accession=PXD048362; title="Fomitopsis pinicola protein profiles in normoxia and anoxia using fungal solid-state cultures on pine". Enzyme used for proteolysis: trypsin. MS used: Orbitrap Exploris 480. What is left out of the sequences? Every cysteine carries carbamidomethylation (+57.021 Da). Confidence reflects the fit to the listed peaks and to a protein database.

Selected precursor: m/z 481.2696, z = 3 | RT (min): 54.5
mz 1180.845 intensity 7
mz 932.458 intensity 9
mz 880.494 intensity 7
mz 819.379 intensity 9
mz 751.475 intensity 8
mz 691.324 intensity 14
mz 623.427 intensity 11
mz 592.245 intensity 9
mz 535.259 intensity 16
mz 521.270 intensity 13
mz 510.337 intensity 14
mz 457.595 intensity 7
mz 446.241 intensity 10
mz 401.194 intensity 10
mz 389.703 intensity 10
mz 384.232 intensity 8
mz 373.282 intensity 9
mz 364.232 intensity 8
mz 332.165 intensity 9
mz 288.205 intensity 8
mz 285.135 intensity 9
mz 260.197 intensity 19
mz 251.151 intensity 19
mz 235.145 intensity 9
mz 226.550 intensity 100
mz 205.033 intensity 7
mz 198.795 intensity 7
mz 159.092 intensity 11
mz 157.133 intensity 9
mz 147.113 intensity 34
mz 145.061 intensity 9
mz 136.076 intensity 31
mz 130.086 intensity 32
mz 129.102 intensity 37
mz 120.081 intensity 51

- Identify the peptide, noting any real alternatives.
  GSFHYVQIHLIK
Certainty: confident, 99%
Also possible: none in contention

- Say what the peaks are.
  147.11: y1, 260.20: y2, 373.28: y3, 510.34: y4, 623.43: y5, 751.48: y6, 145.06: b2, 592.25: b5, 691.32: b6, 819.38: b7, 932.46: b8, 535.26: b9²⁺, 129.10: y1-H2O, 130.09: y1-NH3, 401.19: b7-H2O²⁺, 251.15: internal-IH, 285.14: internal-FH, 364.23: internal-IHL, 120.08: F immonium, 136.08: Y immonium